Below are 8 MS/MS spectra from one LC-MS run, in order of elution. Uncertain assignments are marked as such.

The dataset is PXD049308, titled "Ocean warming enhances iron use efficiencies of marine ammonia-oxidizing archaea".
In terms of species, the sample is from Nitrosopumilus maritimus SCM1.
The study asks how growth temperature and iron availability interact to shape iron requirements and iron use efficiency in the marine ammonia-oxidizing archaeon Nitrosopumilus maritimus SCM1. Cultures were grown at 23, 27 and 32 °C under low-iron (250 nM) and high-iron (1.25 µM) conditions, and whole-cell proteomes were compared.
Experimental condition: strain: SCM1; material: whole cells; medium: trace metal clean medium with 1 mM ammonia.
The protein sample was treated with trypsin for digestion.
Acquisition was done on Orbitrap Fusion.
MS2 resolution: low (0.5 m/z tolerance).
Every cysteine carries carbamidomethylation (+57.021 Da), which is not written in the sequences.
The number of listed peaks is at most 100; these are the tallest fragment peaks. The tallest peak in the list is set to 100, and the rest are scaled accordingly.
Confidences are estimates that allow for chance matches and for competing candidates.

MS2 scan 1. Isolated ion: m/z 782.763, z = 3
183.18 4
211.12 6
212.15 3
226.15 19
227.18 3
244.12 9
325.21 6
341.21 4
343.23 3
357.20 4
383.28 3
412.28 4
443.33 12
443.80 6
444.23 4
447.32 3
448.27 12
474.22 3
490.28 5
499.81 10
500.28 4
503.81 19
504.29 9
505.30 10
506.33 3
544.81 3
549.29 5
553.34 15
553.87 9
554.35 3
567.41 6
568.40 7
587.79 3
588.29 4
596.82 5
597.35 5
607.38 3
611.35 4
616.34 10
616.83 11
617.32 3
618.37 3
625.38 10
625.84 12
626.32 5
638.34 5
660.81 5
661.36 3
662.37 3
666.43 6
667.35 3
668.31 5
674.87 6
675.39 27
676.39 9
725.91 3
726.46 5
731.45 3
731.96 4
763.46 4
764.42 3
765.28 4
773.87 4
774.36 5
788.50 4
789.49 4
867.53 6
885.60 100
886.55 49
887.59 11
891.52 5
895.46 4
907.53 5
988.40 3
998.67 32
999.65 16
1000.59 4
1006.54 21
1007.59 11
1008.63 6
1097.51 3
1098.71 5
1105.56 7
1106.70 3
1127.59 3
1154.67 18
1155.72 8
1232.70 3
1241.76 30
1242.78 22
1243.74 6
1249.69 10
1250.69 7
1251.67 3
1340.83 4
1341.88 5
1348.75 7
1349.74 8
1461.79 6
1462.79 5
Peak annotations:
| m/z | ion |
|---|---|
| 448.27 | y4 |
| 505.30 | y5 +G |
| 618.37 | y6 +L |
| 675.39 | y7 +G |
| 788.50 | y8 +L |
| 885.60 | y9 +P |
| 443.33 | y9²⁺ |
| 998.67 | y10 +L |
| 499.81 | y10²⁺ |
| 1154.67 | y12 +GV |
| 1241.76 | y13 +S |
| 1340.83 | y14 +V |
| 553.34 | b6 |
| 666.43 | b7 +L |
| 1006.54 | b10 +DPQ |
| 503.81 | b10²⁺ |
| 1105.56 | b11 +V |
| 596.82 | b12²⁺ +S |
| 1249.69 | b13 +G |
| 625.38 | b13²⁺ |
| 1348.75 | b14 +V |
| 674.87 | b14²⁺ |
| 1461.79 | b15 +L |
| 731.45 | b15²⁺ |
| 867.53 | y9-H2O |
| 763.46 | b8-H2O |
| 616.34 | b13-H2O²⁺ |
| 506.33 | y5 isotope |
| 667.35 | b7 isotope |
| 676.39 | y7 isotope |
| 886.55 | y9 isotope |
| 999.65 | y10 isotope |
| 1007.59 | b10 isotope |
| 1106.70 | b11 isotope |
| 1155.72 | y12 isotope |
| 1242.78 | y13 isotope |
| 1250.69 | b13 isotope |
| 1462.79 | b15 isotope |
Suggested sequence: IGHSGTLDPQVSGVLPLGLGEATK - confident, 99%
Residues the ladder does not order: I1-T6, D8-Q10, E21-K24

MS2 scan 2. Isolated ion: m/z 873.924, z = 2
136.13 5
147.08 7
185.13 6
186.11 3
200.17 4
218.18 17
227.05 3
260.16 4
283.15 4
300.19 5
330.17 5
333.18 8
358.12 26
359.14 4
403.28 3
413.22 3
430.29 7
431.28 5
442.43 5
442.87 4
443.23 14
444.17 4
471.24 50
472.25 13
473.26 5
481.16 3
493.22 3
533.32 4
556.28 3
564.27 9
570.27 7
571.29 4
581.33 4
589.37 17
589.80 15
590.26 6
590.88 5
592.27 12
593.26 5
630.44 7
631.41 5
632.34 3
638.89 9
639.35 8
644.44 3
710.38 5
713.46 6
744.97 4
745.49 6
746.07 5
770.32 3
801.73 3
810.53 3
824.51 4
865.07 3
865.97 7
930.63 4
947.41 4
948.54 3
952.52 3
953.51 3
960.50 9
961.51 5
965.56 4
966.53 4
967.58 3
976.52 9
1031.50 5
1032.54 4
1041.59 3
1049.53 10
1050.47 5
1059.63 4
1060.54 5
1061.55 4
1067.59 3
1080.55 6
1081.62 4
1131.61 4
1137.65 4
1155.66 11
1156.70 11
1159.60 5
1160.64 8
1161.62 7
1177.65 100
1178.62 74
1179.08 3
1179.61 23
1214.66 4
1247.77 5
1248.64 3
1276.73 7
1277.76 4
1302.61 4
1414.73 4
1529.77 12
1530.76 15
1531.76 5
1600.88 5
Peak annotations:
| m/z | ion |
|---|---|
| 147.08 | y1 +K |
| 218.18 | y2 +A |
| 1049.53 | y9 |
| 1177.65 | y10 +K |
| 589.37 | y10²⁺ |
| 570.27 | b6 |
| 1529.77 | b14 |
| 200.17 | y2-H2O |
| 1031.50 | y9-H2O |
| 1159.60 | y10-H2O |
| 1160.64 | y10-NH3 |
| 481.16 | b5-H2O |
| 471.24 | b9²⁺ or a5 |
| 571.29 | b6 isotope |
| 1050.47 | y9 isotope |
| 1161.62 | y10-NH3 isotope |
| 1178.62 | y10 isotope |
Suggested sequence: QPSVSAKNEGIEECAK - fairly confident, 90%
Residues the ladder does not order: Q1-A6, N8-C14

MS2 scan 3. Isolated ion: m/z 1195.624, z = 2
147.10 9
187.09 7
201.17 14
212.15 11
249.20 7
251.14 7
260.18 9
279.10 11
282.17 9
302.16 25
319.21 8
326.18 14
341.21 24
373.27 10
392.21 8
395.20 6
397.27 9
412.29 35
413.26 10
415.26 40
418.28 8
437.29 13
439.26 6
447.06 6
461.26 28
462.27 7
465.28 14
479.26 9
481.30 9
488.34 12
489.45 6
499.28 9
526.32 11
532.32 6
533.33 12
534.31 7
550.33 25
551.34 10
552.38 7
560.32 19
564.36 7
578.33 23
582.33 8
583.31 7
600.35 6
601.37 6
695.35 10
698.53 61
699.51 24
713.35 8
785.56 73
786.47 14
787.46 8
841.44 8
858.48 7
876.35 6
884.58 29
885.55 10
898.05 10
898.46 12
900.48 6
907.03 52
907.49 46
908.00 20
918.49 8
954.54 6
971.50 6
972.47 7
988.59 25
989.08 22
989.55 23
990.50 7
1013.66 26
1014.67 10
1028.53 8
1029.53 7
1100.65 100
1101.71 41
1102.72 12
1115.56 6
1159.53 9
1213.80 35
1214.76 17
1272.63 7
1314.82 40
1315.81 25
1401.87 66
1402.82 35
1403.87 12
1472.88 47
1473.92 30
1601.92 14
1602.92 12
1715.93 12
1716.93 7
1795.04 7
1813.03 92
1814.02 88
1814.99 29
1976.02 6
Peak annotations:
| m/z | ion |
|---|---|
| 147.10 | y1 +K |
| 260.18 | y2 +L |
| 373.27 | y3 +L |
| 488.34 | y4 +D |
| 698.53 | y6 +PL |
| 785.56 | y7 +S |
| 884.58 | y8 +V |
| 1013.66 | y9 +E |
| 1100.65 | y10 +S |
| 1213.80 | y11 +I |
| 1314.82 | y12 +T |
| 1401.87 | y13 +S |
| 1472.88 | y14 +A |
| 1601.92 | y15 +E |
| 1715.93 | y16 +N |
| 858.48 | y16²⁺ |
| 1813.03 | y17 +P |
| 907.03 | y17²⁺ |
| 1976.02 | y18 +Y |
| 988.59 | y18²⁺ |
| 201.17 | b2 +LS |
| 415.26 | b4 +VD |
| 578.33 | b5 +Y |
| 918.49 | b8 +PNE |
| 989.55 | b9 +A |
| 1795.04 | y17-H2O |
| 898.05 | y17-H2O²⁺ |
| 282.17 | b3-H2O |
| 397.27 | b4-H2O |
| 560.32 | b5-H2O |
| 900.48 | b8-H2O |
| 971.50 | b9-H2O |
| 972.47 | b9-NH3 |
| 1159.53 | b11-H2O |
| 1272.63 | b12-H2O |
| 550.33 | a5 |
| 699.51 | y6 isotope |
| 786.47 | y7 isotope |
| 885.55 | y8 isotope |
| 990.50 | b9 isotope |
| 1014.67 | y9 isotope |
| 1101.71 | y10 isotope |
| 1214.76 | y11 isotope |
| 1315.81 | y12 isotope |
| 1402.82 | y13 isotope |
| 1473.92 | y14 isotope |
| 1602.92 | y15 isotope |
| 1716.93 | y16 isotope |
| 1814.02 | y17 isotope |
Suggested sequence: LSVDYPNEASTISEVSPLDLLK - confident, 99%
Residues the ladder does not order: L1-S2, V3-D4, P17-L18

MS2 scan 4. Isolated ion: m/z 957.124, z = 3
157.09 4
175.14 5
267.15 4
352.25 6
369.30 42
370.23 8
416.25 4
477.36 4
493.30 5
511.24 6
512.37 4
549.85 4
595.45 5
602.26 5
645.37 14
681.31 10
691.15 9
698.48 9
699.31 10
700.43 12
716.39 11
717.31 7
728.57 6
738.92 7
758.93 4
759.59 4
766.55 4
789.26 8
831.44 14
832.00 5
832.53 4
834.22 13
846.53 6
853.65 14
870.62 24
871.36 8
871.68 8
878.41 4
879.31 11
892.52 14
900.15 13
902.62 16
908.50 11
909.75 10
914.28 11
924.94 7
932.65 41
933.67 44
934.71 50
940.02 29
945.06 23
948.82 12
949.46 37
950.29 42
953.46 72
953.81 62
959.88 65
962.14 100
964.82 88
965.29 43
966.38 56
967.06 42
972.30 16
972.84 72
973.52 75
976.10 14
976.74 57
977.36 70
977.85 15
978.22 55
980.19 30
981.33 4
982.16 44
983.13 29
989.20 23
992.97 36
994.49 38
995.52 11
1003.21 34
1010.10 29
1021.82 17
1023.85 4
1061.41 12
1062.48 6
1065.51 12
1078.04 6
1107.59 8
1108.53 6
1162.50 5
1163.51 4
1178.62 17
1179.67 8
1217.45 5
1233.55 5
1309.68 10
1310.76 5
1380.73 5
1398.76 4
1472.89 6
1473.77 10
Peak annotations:
| m/z | ion |
|---|---|
| 175.14 | y1 +R |
| 369.30 | y3 +PP |
| 645.37 | y5 +FE |
| 716.39 | y6 +A |
| 831.44 | y7 +D |
| 416.25 | y7²⁺ |
| 994.49 | y8 +Y |
| 1107.59 | y9 +L |
| 1178.62 | y10 +A |
| 1309.68 | y11 +M |
| 698.48 | b8 |
| 846.53 | b17²⁺ |
| 352.25 | y3-NH3 |
| 681.31 | b8-NH3 |
| 1065.51 | b12-H2O |
| 1380.73 | b15-NH3 |
| 699.31 | b15²⁺ or y6-NH3 |
| 370.23 | y3 isotope |
| 995.52 | y8 isotope |
| 1108.53 | y9 isotope |
| 1179.67 | y10 isotope |
| 1310.76 | y11 isotope |
Suggested sequence: GVIENGGAPSSNTNVYMALYDAFEPPR - fairly confident, 90%
Residues the ladder does not order: G1-A8, P9-Y16, F23-E24

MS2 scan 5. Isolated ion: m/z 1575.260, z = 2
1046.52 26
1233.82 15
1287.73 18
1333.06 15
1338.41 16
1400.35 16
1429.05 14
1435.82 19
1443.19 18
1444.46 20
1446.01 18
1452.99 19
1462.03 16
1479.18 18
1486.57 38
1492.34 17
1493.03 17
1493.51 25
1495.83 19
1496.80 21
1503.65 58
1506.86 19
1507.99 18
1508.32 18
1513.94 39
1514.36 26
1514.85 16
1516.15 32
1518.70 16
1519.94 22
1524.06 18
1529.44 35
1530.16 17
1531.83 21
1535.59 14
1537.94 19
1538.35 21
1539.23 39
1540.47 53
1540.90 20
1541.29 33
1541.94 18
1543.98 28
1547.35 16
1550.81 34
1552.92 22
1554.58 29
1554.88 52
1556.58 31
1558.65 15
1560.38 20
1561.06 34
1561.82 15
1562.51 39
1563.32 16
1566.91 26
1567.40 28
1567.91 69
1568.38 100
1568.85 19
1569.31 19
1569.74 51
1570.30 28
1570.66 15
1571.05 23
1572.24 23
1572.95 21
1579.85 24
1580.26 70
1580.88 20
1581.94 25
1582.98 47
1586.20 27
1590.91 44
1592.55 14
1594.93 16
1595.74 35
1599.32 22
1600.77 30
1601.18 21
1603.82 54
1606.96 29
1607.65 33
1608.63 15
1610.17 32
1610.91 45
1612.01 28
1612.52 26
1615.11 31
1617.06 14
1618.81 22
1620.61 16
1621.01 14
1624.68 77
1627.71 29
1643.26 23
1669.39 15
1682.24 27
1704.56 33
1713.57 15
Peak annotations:
| m/z | ion |
|---|---|
| 1046.52 | y10 |
| 1287.73 | y12 +QI |
Suggested sequence: TVDAFGNSLDSVSVDQQVQISADLANGQDR - tentative, 60%

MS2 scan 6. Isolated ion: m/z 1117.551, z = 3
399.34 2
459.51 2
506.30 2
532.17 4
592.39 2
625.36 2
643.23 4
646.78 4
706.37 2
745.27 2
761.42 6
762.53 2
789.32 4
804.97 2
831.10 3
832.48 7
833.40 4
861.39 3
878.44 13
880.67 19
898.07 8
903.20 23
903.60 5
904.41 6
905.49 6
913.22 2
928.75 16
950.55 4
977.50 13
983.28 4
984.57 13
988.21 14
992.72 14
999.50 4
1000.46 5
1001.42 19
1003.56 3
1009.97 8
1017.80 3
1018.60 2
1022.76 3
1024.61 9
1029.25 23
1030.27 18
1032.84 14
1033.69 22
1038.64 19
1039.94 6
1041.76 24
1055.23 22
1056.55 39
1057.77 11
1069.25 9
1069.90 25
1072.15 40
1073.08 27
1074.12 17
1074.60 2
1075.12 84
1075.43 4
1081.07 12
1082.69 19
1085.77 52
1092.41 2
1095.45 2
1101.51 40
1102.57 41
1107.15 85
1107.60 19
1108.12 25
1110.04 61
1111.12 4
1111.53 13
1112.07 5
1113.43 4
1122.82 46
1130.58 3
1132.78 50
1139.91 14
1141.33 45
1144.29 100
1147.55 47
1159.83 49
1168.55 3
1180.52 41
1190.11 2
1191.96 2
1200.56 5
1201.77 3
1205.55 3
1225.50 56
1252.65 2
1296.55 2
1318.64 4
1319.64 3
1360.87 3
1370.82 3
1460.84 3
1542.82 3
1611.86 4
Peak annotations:
| m/z | ion |
|---|---|
| 761.42 | y7 |
| 832.48 | y8 +A |
| 1200.56 | y12 |
| 1360.87 | y13 +C |
| 903.20 | y17²⁺ |
| 1130.58 | b12 |
| 988.21 | y19-H2O²⁺ |
| 643.23 | b7-H2O |
| 1000.46 | b11-NH3 |
| 762.53 | y7 isotope |
Suggested sequence: TTANTTAGDALIPMSTDIDTCALIAAGIESIDK - fairly confident, 90%
Residues the ladder does not order: T1-I12, P13-T16, D17-T20, A22-A25, G27-K33

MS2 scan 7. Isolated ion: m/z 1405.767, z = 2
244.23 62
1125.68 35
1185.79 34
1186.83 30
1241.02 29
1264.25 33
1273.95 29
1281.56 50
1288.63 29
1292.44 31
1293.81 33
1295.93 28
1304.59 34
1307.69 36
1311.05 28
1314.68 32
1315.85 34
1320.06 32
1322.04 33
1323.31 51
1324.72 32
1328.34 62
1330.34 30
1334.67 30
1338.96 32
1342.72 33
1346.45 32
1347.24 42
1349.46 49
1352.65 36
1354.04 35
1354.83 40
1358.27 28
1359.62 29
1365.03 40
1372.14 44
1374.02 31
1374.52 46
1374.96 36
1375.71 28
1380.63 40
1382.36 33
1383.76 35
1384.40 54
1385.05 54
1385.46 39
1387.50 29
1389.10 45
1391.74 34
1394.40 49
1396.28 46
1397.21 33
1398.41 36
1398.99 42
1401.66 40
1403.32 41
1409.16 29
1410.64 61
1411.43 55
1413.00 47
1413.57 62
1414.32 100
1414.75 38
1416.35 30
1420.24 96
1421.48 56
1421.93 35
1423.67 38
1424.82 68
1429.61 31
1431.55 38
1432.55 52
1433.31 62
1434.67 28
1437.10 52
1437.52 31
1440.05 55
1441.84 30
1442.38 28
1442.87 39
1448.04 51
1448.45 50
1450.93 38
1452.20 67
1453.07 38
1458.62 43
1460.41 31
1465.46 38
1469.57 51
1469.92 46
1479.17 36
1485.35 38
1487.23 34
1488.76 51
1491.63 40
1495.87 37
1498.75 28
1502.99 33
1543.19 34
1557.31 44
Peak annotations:
| m/z | ion |
|---|---|
| 244.23 | y2 +PK |
| 1185.79 | y11 |
| 1295.93 | y24-H2O²⁺ |
| 1186.83 | y11 isotope |
Suggested sequence: TTPLNLSENSLNDLIQSSINSLVIPK - tentative, 60%

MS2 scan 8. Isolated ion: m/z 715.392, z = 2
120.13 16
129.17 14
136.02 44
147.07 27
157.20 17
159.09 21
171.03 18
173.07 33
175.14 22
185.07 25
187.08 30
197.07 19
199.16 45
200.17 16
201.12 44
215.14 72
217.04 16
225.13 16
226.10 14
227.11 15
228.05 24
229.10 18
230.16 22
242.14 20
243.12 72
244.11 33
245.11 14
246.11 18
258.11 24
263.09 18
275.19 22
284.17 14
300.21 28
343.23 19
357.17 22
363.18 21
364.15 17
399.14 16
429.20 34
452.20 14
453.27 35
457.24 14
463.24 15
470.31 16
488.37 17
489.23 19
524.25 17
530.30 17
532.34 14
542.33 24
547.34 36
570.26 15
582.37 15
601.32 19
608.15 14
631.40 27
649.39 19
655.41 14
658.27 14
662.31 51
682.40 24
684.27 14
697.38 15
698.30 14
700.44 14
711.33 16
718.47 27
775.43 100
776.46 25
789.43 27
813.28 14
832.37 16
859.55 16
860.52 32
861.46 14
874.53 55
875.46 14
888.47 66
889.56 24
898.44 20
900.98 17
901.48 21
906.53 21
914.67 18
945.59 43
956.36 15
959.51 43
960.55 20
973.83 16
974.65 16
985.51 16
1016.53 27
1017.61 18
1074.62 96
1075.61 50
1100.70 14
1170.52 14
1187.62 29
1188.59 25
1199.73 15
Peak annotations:
| m/z | ion |
|---|---|
| 175.14 | y1 +R |
| 363.18 | y3 +GM |
| 547.34 | y5 +AL |
| 662.31 | y6 +D |
| 775.43 | y7 +L |
| 888.47 | y8 +I |
| 959.51 | y9 +A |
| 1074.62 | y10 +D |
| 1187.62 | y11 +I |
| 243.12 | b2 +EL |
| 542.33 | b5 +IDA |
| 655.41 | b6 +I |
| 530.30 | y5-NH3 |
| 225.13 | b2-H2O |
| 453.27 | b4-H2O |
| 524.25 | b5-H2O |
| 215.14 | a2 |
| 776.46 | y7 isotope |
| 889.56 | y8 isotope |
| 960.55 | y9 isotope |
| 1075.61 | y10 isotope |
| 1188.59 | y11 isotope |
Suggested sequence: ELIDAILDALGMR - confident, 99%
Residues the ladder does not order: E1-L2, A9-L10, G11-M12